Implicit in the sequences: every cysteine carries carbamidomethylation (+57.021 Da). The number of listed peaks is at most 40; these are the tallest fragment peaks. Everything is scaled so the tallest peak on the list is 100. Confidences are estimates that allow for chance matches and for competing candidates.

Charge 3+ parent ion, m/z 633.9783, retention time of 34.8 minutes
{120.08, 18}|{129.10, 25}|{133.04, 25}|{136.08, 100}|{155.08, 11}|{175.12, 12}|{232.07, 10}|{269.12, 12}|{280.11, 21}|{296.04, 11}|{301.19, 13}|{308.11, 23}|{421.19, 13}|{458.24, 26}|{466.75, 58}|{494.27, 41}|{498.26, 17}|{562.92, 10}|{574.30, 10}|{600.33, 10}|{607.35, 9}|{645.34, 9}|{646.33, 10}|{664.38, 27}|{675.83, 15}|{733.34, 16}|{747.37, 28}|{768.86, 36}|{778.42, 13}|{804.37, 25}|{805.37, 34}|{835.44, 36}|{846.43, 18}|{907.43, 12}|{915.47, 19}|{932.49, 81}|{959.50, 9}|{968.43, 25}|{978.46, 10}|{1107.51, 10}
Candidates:
1. [Carbamyl]-TKAMVACYPGNGLGYVR - 0.99
PTMs: carbamylation on the N-terminus
Formula: C82H130N24O24S2
Monoisotopic mass: 1898.9131 Da
Share of listed intensity explained: 62%
Cleavages seen: 10 of 16
Protein: Prolyl hydroxylase EGLN2 (EGLN2, Q96KS0)
Location: 280-296
Taxon: Homo sapiens
Observed mass: 1898.913 Da
Assigned peaks:
136.08	immonium Y
932.49	y_9
466.75	y_9^2
494.27	y_4
835.44	y_8
805.37	b_7
664.38	y_6
458.24	y_9-NH3^2
968.43	b_8
133.04	immonium C(cam)
915.47	y_9-NH3
778.42	y_7
269.12	int PGN
175.12	y_1
155.08	int PG
232.07	int AC
574.30	b_5
645.34	b_6
607.35	y_5

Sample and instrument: Taxonomy: Homo sapiens. Digest: trypsin. The fragmentation method was HCD.